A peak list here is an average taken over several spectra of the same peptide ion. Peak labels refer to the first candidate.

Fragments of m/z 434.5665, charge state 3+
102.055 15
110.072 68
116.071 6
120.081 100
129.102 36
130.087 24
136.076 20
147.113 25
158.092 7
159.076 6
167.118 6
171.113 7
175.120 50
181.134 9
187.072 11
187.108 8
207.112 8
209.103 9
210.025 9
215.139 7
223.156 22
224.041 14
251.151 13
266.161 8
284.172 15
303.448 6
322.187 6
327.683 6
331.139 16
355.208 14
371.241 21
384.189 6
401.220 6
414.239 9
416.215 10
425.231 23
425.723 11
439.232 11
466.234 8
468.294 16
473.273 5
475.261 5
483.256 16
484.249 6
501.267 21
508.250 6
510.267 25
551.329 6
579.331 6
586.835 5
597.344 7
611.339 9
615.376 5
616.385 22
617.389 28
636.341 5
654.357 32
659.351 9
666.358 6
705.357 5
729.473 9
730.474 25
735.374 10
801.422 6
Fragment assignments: 120.08 = imm. F; 110.07 = imm. H; 129.10 = y1-H2O; 654.36 = y6; 147.11 = y1; 130.09 = y1-NH3; 501.27 = b5; 483.26 = b5-H2O; 468.29 = y4; 284.17 = y2; 102.06 = imm. E; 355.21 = y3; 187.07 = int GE; 209.10 = int AH; 414.24 = b4; 266.16 = y2-H2O; 187.11 = int VS; 327.68 = y6(2+); 579.33 = y5-H2O; 801.42 = y7; 401.22 = y7(2+); 322.19 = int IAH; 159.08 = int GE-CO; 473.27 = a5; 705.36 = b7; 636.34 = y6-H2O
Call: KGEVSFGEIAHK [0.99]
Calculated monoisotopic mass: 1300.6776 Da; Cleavages seen: 8 of 11; Order taken from the database: K1-V4

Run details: Source organism: Escherichia coli. Ion dissociation was performed by HCD.